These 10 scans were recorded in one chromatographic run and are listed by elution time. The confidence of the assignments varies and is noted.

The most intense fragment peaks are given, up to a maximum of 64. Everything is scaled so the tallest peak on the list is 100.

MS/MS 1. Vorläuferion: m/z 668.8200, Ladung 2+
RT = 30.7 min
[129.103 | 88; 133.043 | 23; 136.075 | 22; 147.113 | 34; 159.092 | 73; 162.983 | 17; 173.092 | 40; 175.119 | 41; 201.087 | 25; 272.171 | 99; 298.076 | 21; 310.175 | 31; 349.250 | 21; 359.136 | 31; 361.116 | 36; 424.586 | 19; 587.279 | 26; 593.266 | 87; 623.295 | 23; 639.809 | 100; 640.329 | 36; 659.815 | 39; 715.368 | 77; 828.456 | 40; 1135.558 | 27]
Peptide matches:
1. AEC[+57.0215]FIKEGEPR via the M+1 peak (very high)
What each peak is: y2 272.171, y6 715.368, y1 175.119, a2 173.092, y7 828.456, precursor-NH3++ 659.815, b3 361.116, y9 1135.558, y5 587.279, b2 201.087, C(cam) immonium 133.043

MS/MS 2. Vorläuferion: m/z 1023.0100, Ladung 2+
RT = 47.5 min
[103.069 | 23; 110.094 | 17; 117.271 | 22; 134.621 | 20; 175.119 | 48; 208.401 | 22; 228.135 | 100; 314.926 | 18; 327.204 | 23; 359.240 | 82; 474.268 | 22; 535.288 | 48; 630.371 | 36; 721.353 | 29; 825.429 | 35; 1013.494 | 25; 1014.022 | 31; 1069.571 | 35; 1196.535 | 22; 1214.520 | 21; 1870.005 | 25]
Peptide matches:
1. VQVFEGAEDNLPDRDALR via the M+1 peak (high)
What each peak is: b2 228.135, y3 359.240, y9++ 535.288, y1 175.119, y5 630.371, y9 1069.571, y7-NH3 825.429, y13++ 721.353, precursor-H2O++ 1013.494, b3 327.204, b4 474.268

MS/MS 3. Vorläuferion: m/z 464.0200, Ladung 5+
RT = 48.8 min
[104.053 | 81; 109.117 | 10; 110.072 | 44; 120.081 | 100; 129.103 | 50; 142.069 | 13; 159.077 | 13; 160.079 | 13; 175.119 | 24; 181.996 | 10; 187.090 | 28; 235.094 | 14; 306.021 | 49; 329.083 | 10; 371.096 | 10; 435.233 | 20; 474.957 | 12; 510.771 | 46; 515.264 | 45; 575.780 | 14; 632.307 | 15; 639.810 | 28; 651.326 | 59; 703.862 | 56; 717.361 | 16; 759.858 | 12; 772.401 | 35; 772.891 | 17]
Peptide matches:
1. MMTGGFFHKEEFRPNAPYR via the M+1 peak (very high)
What each peak is: F immonium 120.081, M immonium 104.053, y16+++ 651.326, y11++ 703.862, y8++ 510.771, y12+++ 515.264, H immonium 110.072, y12++ 772.401, y10++ 639.810, y1 175.119, y3 435.233, y6 717.361, y15+++ 632.307, a2 235.094, int TG 159.077

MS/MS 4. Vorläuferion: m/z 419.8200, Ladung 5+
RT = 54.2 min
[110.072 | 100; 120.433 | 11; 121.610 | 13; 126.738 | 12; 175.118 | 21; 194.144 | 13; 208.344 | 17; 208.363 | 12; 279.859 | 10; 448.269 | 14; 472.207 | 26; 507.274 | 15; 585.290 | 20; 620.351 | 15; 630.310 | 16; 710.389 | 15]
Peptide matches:
1. VRNHIMHLEEHLLC[+57.0215]HR via the M+1 peak (high)
What each peak is: H immonium 110.072, y3 472.207, y1 175.118, y4 585.290, b10++ 630.310, b4 507.274, b5 620.351

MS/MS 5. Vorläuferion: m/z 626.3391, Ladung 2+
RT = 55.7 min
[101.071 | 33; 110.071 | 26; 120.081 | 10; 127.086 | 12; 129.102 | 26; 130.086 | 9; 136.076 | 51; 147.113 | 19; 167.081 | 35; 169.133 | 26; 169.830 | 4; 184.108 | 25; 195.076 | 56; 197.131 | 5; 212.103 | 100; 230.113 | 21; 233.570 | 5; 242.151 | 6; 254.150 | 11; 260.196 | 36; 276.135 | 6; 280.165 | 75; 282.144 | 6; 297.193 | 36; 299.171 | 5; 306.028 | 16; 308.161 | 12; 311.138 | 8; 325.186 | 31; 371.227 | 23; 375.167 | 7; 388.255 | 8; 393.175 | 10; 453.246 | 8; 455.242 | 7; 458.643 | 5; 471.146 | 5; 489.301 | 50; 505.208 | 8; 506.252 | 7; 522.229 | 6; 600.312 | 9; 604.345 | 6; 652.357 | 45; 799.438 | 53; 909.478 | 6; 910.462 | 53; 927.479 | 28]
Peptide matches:
1. [+26.0157]-QGIQFYTQLK (high)
What each peak is: b2 212.103, b2-NH3 195.076, y6 799.438, y7-NH3 910.462, Y immonium 136.076, y4 489.301, y2 260.196, a3 297.193, Q immonium 101.071, b3 325.186, y1-H2O 129.102, a2 184.108, y3-NH3 371.227, int TQ 230.113, y1 147.113, b3-NH3 308.161, a1 127.086, int YTQ 393.175, F immonium 120.081, y1-NH3 130.086, b5 600.312, b4 453.246, int FY 311.138, y3 388.255, y7-H2O++ 455.242, int YTQ-H2O 375.167, int IQ 242.151, int QF 276.135, y7-H2O 909.478, int GIQ 299.171

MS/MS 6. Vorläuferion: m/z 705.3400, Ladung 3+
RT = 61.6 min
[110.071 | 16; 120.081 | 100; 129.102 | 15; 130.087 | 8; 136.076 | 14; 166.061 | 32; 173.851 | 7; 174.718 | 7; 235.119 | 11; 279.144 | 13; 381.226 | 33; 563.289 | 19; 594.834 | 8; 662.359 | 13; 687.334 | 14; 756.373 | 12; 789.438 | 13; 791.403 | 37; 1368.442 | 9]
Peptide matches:
1. [+27.9949]-HLLNGVEFADSFNFNPHK (low)
What each peak is: F immonium 120.081, b7 791.403, y3 381.226, b1 166.061, b5 563.289, H immonium 110.071, y1-H2O 129.102, b6 662.359, b2 279.144, y6 756.373, int PH 235.119, y1-NH3 130.087

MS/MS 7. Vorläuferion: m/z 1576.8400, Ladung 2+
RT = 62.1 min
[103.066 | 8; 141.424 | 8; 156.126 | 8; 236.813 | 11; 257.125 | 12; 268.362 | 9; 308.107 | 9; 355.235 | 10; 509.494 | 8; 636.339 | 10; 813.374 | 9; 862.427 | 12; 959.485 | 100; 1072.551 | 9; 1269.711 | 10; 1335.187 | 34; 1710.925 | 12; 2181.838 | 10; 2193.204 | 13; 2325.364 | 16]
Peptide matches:
1. LIQQPQN[+0.9840]ASMFVNRPALGILPPENFVEK via the M+1 peak (very low)
2. LIQQPQNASMFVN[+0.9840]RPALGILPPENFVEK via the M+1 peak (very low)
3. LIQQPQ[+0.9840]NASMFVNRPALGILPPENFVEK via the M+1 peak (very low)
What each peak is, taking the likeliest candidate: y8 959.485, y24++ 1335.187, b20 2193.204, y7 862.427, int QQ 257.125, b3 355.235, y5 636.339, y9 1072.551

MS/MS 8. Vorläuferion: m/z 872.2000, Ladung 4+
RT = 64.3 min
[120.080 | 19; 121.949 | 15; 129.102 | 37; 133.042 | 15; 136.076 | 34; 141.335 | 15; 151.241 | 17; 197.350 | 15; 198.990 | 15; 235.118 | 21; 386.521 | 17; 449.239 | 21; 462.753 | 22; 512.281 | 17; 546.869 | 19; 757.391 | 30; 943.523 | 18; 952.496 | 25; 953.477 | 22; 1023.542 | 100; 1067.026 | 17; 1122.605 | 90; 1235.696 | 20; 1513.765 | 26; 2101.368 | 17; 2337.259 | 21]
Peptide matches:
1. VPDRLEELAVIC[+57.0215]ANYDIPHIVNNAYGVQSSK via the M+1 peak (low)
What each peak is: b9 1023.542, b10 1122.605, y1-H2O 129.102, Y immonium 136.076, y14++ 757.391, y14 1513.765, b8 952.496, y9 953.477, y4 449.239, int PH 235.118, b11 1235.696, b9++ 512.281, C(cam) immonium 133.042

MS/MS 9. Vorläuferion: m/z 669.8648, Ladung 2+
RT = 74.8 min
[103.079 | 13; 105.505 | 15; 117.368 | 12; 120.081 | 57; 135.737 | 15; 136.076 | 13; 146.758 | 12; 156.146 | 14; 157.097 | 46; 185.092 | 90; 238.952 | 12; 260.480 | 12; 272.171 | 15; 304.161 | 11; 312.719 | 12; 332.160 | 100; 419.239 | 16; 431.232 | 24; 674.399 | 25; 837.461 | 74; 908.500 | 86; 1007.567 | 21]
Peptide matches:
1. [+42.0106]-AAFVAYALAFPR (high)
What each peak is: b3 332.160, b2 185.092, y8 908.500, y7 837.461, F immonium 120.081, a2 157.097, y6 674.399, b4 431.232, y9 1007.567, y3 419.239, y2 272.171, Y immonium 136.076, a3 304.161

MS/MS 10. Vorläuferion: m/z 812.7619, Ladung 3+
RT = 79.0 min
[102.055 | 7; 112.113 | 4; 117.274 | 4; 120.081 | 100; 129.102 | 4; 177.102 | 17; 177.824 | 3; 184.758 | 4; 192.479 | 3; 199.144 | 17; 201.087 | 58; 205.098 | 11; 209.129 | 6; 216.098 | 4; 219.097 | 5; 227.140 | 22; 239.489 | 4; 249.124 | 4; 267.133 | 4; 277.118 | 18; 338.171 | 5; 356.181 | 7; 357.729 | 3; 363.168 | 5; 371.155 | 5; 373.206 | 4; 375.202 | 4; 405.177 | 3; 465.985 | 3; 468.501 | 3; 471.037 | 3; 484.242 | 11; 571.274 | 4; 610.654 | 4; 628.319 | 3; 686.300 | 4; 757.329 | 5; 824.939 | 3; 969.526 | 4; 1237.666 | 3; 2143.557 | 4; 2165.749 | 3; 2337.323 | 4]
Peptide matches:
1. [+26.0157]-ISEQSDAKLKEIVTNFLAGFEA (low)
What each peak is: F immonium 120.081, y2-H2O 201.087, b2 227.140, int FE 277.118, int GF-CO 177.102, a2 199.144, b4 484.242, int GF 205.098, E immonium 102.055, b3 356.181, b2-H2O 209.129, b7 757.329, b3-H2O 338.171, y2 219.097, int TNF 363.168, int NFL 375.202, b5 571.274, a1 112.113, int QS 216.098, b6 686.300, int FE-CO 249.124, b11-H2O 1237.666, b11++ 628.319, y4-H2O 405.177

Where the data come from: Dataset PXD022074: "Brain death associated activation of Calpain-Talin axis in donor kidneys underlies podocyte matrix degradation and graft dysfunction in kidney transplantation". The sample originates from Homo sapiens. Conditions of this sample: run type: fraction series; material: kidney cortex biopsy, pooled; fraction: gel slice 13. The proteins were cleaved with trypsin. Instrument: Q Exactive HF.